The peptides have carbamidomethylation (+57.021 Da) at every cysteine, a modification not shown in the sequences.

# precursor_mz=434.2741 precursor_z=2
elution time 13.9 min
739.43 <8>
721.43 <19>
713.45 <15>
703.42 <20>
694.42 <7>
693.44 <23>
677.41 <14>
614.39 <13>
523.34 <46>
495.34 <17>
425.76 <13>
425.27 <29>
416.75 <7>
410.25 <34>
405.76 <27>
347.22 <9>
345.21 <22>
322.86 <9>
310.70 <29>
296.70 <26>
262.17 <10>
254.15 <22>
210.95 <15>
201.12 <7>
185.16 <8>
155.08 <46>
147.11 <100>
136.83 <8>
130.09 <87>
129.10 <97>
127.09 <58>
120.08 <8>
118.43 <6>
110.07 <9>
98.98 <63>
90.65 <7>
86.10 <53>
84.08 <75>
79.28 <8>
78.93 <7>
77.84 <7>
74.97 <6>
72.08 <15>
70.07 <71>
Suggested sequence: GPVRLPTK
Chance of being right: 0.99
Mods: none
Calculated monoisotopic mass: 866.5338 Da
Matched intensity: 80%
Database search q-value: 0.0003
Organism: Aspergillus brasiliensis
Observed mass: 866.534 Da
Fragment annotation:
147.11 → y1
345.21 → y3
614.39 → y5
713.45 → y6
405.76 → y7++
155.08 → b2
254.15 → b3
410.25 → b4
523.34 → b5
262.17 → b5++
310.70 → b6++
721.43 → b7
129.10 → y1-H2O
130.09 → y1-NH3
703.42 → b7-H2O
127.09 → a2
495.34 → a5
693.44 → a7
425.27 → p-H2O++
425.76 → p-NH3++
70.07 → immonium P
72.08 → immonium V
84.08 → immonium K-NH3
86.10 → immonium L/I

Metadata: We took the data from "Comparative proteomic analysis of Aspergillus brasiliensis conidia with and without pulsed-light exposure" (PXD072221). organism=Aspergillus brasiliensis CBS 101740. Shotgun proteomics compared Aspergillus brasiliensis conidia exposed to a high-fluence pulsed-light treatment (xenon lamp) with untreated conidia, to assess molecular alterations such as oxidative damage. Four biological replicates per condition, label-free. The proteins had been digested by trypsin. MS used: Q Exactive HF.